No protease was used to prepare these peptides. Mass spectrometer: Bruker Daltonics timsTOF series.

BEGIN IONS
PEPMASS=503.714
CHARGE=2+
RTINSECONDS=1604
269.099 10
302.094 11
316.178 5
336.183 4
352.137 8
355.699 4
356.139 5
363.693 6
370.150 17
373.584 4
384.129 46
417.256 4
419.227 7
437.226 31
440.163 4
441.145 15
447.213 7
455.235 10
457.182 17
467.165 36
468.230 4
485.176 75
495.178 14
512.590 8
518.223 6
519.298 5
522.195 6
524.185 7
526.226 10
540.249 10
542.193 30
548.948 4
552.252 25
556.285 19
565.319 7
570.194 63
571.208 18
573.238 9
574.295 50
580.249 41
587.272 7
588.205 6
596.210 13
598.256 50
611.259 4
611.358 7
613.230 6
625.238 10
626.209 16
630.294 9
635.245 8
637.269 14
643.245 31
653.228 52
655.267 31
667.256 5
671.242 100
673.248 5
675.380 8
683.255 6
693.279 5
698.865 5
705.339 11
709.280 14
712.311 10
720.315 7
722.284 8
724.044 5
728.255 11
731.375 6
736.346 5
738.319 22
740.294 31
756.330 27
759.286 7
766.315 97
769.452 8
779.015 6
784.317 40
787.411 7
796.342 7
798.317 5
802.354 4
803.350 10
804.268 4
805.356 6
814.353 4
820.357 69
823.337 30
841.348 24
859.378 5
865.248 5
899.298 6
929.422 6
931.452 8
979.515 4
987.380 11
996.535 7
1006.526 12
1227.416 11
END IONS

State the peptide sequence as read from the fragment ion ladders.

Precursor m/z 503.714, charge 2+, neutral mass 1005.413 Da.

y-ion ladder, read starting at the C-terminus, from H2O plus a proton (19.018):
y 336.183: +317.165 = an unresolved gap
y 437.226: +101.043 = T
y 574.295: +137.069 = H
y 705.339: +131.044 = M
y 820.357: +115.018 = D
Interval from the last y ion to the full peptide (MH+): 186.06 = a gap that could be W, or A + D, or E + G

The b-ion series, read from the N-terminus, with a start of 1.007 (one proton):
b 302.094: +301.087 = a gap that could be D + W
b 570.194: +268.100 = a gap that could be H + M
b 671.242: +101.048 = T
b 784.317: +113.075 = L/I
b 841.348: +57.031 = G
Beyond the last b ion, up to the whole peptide (MH+, less water): 147.06 = F

Combined: <gap 186.06>DMHTLGF. These steps give only the mass of each gap. Leu and Ile weigh the same, so both are written L.

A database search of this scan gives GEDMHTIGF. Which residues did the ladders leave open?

186.06 = GE (calculated 186.064)
Peptide mass: 1005.423 Da (calculated).

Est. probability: 99%
Fragment ions: 336.183 (y3) | 437.226 (y4) | 574.295 (y5) | 705.339 (y6) | 820.357 (y7) | 302.094 (b3) | 570.194 (b5) | 671.242 (b6) | 784.317 (b7) | 841.348 (b8) | 419.227 (y4-H2O) | 556.285 (y5-H2O) | 802.354 (y7-H2O) | 653.228 (b6-H2O) | 766.315 (b7-H2O) | 823.337 (b8-H2O) | 542.193 (a5) | 643.245 (a6) | 756.330 (a7) | 352.137 (internal MHT-H2O) | 370.150 (internal MHT) | 384.129 (internal DMH) | 485.176 (internal DMHT)